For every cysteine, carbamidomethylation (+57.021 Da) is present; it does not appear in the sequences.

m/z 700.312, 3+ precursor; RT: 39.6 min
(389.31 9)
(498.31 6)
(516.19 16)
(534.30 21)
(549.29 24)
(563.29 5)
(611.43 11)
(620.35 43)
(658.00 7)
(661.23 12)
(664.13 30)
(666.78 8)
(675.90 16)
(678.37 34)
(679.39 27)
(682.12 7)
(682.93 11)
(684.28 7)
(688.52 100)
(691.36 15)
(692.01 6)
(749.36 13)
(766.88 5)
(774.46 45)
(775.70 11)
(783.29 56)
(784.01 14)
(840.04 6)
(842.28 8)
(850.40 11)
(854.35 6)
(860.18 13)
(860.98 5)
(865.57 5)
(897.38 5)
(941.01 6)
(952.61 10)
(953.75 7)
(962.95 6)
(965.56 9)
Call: FATTIYYNCDTAECTLR - 99%
Formula: C90H135N23O31S2
Calculated monoisotopic mass: 2097.9136 Da
Explained intensity: 55%
Backbone bonds with an ion: 12 of 16
Neutral mass: 2097.914 Da
Explained peaks: 389.31 [y3]; 516.19 [b5-H2O]; 534.30 [b5]; 549.29 [y4]; 563.29 [y9^2]; 611.43 [y10-H2O^2]; 620.35 [y10^2]; 661.23 [y5-NH3]; 666.78 [b11-H2O^2]; 675.90 [b11^2]; 678.37 [y5]; 749.36 [y6]; 766.88 [b13-H2O^2]; 774.46 [y12-H2O^2]; 783.29 [y12^2]; 840.04 [y13^2]; 850.40 [y7]; 897.38 [b15-H2O^2]; 941.01 [y15^2]; 962.95 [b16^2]; 965.56 [y8]

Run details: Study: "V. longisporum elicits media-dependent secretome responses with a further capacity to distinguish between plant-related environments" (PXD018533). Organism of origin: Verticillium longisporum. The sample: strain: Vl43; material: culture supernatant (exoproteome); medium: simulated xylem medium; time: 4 days in test medium after 4 days pre-culture. For digestion, trypsin was used. Mass spectrometer LTQ Orbitrap Velos, fragmentation CID. MS2 resolution: low (0.5 m/z tolerance).